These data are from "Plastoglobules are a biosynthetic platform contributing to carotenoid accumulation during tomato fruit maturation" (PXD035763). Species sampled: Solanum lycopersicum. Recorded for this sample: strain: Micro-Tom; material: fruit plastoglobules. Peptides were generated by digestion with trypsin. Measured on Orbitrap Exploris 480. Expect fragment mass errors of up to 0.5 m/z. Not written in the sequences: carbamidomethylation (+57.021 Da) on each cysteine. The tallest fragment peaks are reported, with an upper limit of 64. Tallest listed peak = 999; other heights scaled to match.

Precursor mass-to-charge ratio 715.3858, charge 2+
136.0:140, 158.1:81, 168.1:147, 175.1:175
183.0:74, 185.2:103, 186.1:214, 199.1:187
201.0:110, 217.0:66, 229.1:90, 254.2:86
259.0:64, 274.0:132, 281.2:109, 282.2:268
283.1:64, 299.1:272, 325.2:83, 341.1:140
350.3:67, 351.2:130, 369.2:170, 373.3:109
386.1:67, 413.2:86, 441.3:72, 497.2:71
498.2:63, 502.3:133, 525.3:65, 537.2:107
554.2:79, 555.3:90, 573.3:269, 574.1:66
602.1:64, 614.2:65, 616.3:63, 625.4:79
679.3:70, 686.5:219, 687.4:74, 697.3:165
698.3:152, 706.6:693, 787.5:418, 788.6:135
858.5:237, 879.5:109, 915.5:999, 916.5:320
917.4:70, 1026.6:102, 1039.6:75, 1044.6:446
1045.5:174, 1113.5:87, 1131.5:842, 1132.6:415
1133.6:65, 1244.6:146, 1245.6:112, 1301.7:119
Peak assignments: 175.1 [y1 +R], 274.0 [y2 +V], 373.3 [y3 +V], 502.3 [y4 +E], 573.3 [y5 +A], 686.5 [y6 +L], 787.5 [y7 +T], 858.5 [y8 +A], 915.5 [y9 +G], 1044.6 [y10 +E], 1131.5 [y11 +S], 1244.6 [y12 +L], 1301.7 [y13 +G], 186.1 [b2 +QG], 299.1 [b3 +L], 386.1 [b4 +S], 1026.6 [y10-H2O], 1113.5 [y11-H2O], 168.1 [b2-H2O], 281.2 [b3-H2O], 282.2 [b3-NH3], 369.2 [b4-NH3], 497.2 [b5-H2O], 554.2 [b6-H2O], 625.4 [b7-H2O], 1039.6 [b11-H2O], 158.1 [a2 or y1-NH3], 555.3 [b6-NH3 or y5-H2O], 706.6 [p-H2O++], 687.4 [y6 13C], 788.6 [y7 13C], 916.5 [y9 13C], 1045.5 [y10 13C], 1132.6 [y11 13C], 1245.6 [y12 13C]
Assignment: QGLSEGATLAEVVR - 99%
Modifications: none
Elemental formula: C60H104N18O22
Bonds covered: 13 of 13
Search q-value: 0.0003
Protein match: Malic enzyme (LOC101246159, A0A3Q7HIS1)
Organism: Solanum lycopersicum
Observed mass: 1428.757 Da